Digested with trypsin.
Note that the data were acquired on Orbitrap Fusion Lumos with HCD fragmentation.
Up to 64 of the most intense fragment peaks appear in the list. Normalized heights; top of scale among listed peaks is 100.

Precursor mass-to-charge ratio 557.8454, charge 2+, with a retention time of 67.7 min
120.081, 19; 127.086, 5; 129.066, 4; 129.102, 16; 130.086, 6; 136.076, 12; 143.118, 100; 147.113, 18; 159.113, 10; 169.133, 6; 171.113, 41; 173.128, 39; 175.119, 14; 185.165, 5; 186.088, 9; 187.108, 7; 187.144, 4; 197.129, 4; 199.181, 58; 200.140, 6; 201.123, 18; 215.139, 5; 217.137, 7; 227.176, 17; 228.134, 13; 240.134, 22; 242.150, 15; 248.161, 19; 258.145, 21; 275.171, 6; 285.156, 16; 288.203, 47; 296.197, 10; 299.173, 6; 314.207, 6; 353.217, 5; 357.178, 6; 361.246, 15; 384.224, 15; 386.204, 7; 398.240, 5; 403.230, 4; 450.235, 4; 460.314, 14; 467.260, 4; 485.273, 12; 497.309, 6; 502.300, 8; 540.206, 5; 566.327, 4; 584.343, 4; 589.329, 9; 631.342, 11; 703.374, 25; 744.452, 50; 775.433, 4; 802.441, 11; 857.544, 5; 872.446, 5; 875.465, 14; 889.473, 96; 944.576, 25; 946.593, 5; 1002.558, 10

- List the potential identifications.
  AVSLGQVVITK (confidence 0.99)

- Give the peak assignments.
  y1	147.11
y2	248.16
y3	361.25
y4	460.31
y8	857.54
y9	944.58
b2	171.11
b3	258.15
y1-H2O	129.10
y1-NH3	130.09
b3-H2O	240.13
b4-H2O	353.22
a2	143.12
int. GQV	285.16
int. VIT-H2O	296.20
int. LGQ	299.17
int. VIT	314.21
int. GQVV	384.22
int. SLGQ	386.20
int. LGQV	398.24

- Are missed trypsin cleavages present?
  No site was missed.

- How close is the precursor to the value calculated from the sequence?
  The error is +0.4 ppm relative to the theoretical m/z of 557.8452.